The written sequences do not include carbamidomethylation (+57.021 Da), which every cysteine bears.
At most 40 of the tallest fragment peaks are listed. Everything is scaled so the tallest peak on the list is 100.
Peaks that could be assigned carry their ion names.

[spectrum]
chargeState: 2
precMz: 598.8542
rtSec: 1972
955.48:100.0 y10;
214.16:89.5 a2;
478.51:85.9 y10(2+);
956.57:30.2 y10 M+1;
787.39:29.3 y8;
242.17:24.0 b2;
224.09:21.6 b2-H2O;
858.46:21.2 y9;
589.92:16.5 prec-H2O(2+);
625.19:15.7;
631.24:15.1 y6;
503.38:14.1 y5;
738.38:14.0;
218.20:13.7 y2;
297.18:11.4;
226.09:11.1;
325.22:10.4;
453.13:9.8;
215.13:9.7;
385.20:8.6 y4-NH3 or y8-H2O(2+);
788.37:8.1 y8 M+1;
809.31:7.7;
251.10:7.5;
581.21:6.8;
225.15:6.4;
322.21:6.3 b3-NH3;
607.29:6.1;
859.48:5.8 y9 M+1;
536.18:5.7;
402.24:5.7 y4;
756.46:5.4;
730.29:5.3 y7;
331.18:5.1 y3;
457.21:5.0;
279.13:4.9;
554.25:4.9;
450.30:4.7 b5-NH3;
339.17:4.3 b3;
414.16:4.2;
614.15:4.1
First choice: QLPAGVQTAIAK
Conf.: confident, 99%
PTMs: none; Chemical formula: C53H93N15O16; Share of listed intensity explained: 77%; Bond coverage: 9 of 11; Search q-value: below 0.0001; From protein: Uncharacterized protein YceG (yceG, O34809); Taxon: Bacillus subtilis; Measured neutral mass: 1195.694 Da; Residues the ladder does not order: Q1-L2, A11-K12

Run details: Organism of origin: Bacillus subtilis subsp. subtilis NCIB 3610 = ATCC 6051 = DSM 10. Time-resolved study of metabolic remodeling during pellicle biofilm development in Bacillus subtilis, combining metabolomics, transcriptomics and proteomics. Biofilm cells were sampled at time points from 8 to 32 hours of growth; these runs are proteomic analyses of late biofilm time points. The sample: strain: NCIB 3610; material: pellicle biofilm cells; time: 28 h. The protease used was trypsin. Fragmentation was done with HCD. The fragment scans are low resolution (about ±0.5 m/z).